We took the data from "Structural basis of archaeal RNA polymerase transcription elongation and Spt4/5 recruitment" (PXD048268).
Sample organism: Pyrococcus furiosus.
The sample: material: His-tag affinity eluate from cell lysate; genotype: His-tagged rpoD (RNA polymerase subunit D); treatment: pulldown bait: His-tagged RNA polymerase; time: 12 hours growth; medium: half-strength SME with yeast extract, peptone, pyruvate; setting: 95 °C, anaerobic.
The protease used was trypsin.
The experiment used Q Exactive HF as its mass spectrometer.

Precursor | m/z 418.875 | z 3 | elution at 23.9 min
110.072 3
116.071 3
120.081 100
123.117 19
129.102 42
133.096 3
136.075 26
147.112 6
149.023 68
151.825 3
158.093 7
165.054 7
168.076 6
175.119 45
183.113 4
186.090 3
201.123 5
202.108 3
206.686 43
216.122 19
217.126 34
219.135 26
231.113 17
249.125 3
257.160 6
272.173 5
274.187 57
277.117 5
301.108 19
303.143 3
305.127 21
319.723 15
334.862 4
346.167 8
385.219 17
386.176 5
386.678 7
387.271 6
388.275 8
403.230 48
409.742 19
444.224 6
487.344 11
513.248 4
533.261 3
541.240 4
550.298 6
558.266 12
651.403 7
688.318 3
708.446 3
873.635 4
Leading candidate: EFKGNEFEVR
Conf.: 0.99
Other candidates: none in contention
Matched intensity: 39%
Bonds covered: 5 of 9
Protein's organism: Pyrococcus furiosus
Fragment assignments: y1 = 175.12 | y2 = 274.19 | y3 = 403.23 | y4 = 550.30 | b2 = 277.12 | y1-NH3 = 158.09 | y2-NH3 = 257.16 | y3-H2O = 385.22 | b4-H2O = 444.22 | b5-H2O = 558.27 | a2 = 249.13 | Imm-F = 120.08